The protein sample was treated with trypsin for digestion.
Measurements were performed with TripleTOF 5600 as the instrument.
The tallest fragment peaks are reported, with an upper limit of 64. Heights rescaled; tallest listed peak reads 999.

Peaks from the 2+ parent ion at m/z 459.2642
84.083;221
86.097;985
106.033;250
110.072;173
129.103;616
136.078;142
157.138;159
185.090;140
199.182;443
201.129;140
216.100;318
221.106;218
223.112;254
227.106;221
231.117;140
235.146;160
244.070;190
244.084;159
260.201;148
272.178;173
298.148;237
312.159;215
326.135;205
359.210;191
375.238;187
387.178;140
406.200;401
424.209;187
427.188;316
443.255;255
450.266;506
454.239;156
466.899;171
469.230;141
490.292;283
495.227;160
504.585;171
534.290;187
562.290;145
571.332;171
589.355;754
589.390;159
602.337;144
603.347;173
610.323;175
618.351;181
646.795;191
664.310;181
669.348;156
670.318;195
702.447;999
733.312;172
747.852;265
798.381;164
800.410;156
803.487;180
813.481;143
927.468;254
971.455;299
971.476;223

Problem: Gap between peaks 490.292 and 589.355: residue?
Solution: A gap of 99.063 fits valine (V), residue mass 99.068.

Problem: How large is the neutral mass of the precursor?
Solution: By the relation M = (m/z − 1.00728) × 2, M is 916.514 Da.

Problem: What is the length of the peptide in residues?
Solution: It has 8 residues.

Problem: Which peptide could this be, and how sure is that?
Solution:
* NTIVETLK (90%)

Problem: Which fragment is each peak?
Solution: {"86.097": "immonium L/I", "129.103": "y1-H2O", "216.100": "b2", "260.201": "y2", "312.159": "b3-NH3", "443.255": "int. TIVE", "450.266": "precursor-H2O(2+)", "490.292": "y4", "589.355": "y5", "702.447": "y6", "803.487": "y7"}

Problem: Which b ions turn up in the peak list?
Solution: b2.

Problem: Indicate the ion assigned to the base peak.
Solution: You are looking at y6 at m/z 702.447, which corresponds to the last 6 residues (IVETLK), charge 1+.

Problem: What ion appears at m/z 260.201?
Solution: The signal at m/z 260.201 is annotated y2: the last 2 residues (LK), charge 1+.

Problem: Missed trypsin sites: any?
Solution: No.